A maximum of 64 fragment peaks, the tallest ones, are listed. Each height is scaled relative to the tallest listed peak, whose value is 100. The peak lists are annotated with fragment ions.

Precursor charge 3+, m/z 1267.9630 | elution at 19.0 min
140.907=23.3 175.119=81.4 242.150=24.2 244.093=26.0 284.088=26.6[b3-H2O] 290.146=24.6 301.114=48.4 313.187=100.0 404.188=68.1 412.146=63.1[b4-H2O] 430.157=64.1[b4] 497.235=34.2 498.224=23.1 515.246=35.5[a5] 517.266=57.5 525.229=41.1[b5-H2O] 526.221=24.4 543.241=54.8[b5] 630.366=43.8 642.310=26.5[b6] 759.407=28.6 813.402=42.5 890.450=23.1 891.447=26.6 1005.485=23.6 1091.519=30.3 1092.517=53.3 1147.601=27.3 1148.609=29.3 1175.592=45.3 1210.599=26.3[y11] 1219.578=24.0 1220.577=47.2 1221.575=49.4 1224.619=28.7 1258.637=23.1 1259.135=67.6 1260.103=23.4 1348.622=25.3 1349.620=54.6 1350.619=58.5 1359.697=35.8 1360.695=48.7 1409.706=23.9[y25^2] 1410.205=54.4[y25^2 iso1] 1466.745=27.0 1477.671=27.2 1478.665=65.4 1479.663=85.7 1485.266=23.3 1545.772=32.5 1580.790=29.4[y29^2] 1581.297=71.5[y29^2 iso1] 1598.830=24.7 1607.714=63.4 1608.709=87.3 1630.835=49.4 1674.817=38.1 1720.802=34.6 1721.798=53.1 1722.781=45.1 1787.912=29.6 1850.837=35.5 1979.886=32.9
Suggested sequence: EGDQIVGATIYFDNLQSGEVTQLLNTM[Oxidation]GHHTVGLK [about even]
Precursor neutral mass: 3800.867 Da
Probably co-isolated: IAQLEEELEEEQSNMELLNDR, 2+, precursor 1266.59. Ions: y1 at 175.119 | y2 at 290.146 | b3 at 313.187 | y3 at 404.188 | b7 at 813.402 | y9 at 1091.519 | y10 at 1219.578 | y11 at 1348.622

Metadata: Experimental condition: strain: H9c2. The protease here was trypsin. Precursor fragmentation: HCD.